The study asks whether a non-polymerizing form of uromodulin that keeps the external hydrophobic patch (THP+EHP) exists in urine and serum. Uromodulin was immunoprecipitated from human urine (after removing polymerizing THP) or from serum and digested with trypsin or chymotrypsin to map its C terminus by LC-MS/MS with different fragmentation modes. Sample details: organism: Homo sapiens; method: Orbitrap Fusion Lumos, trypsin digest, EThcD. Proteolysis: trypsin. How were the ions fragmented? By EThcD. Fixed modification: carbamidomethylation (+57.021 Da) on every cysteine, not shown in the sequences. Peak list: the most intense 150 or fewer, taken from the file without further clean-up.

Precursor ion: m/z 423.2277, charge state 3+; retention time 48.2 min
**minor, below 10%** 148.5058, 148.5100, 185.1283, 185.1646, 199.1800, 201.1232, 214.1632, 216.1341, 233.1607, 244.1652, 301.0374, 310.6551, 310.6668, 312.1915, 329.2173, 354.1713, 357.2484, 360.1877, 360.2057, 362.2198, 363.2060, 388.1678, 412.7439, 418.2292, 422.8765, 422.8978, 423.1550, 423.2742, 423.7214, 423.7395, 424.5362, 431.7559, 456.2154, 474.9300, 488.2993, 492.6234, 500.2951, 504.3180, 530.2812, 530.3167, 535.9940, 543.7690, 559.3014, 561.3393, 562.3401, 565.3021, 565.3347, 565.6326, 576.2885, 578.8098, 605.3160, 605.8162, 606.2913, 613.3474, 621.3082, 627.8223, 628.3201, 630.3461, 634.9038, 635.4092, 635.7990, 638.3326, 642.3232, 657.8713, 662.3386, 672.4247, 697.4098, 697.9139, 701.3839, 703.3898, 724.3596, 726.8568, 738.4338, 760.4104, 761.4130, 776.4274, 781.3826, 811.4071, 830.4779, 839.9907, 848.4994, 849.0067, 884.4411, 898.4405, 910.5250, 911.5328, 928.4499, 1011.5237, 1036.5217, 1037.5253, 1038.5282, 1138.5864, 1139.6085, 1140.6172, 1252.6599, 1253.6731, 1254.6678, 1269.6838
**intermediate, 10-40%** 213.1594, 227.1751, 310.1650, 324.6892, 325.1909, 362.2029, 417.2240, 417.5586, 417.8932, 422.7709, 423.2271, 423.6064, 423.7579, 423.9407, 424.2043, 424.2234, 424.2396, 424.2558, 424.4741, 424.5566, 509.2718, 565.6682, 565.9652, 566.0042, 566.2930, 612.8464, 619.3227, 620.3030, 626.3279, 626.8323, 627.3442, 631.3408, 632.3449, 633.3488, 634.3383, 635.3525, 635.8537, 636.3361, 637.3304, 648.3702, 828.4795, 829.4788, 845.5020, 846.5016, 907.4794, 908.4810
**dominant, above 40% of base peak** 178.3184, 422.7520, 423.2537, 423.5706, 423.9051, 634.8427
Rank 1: SKEFGASGFIPK
Confidence: very high
Elemental formula: C59H90N14O17
Calculated mass: 1266.6608 Da
Matched intensity: 28%
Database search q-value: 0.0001
Order not fixed by the main ion series: S1-K2
Peak annotations: y2 at 244.17, y3 at 357.25, y4 at 504.32, y5 at 561.34, y6 at 648.37, y6++ at 324.69, y7++ at 360.21, y8 at 776.43, z4 at 488.30, z7 at 703.39, z8 at 760.41, z9 at 907.48, z10 at 1036.52, b2 at 216.13, b6++ at 310.66, b7++ at 354.17, b9++ at 456.22, c2 at 233.16, c3 at 362.20, c4 at 509.27, c5 at 566.29, c6 at 637.33, c7 at 724.36, c8 at 781.38, c9 at 928.45, c11 at 1138.59, z8+H at 761.41, z9+H at 908.48, z10+H at 1037.53, precursor-H2O+++ at 417.22, precursor+++ at 423.23, precursor++ at 634.34, y6++ isotope at 325.19, c3 isotope at 363.21, precursor-H2O+++ isotope at 417.56, precursor-H2O+++ 2nd isotope at 417.89, precursor-H2O+++ 3rd isotope at 418.23, y5 isotope at 562.34, precursor++ isotope at 634.84, c6 isotope at 638.33, z10+H isotope at 1038.53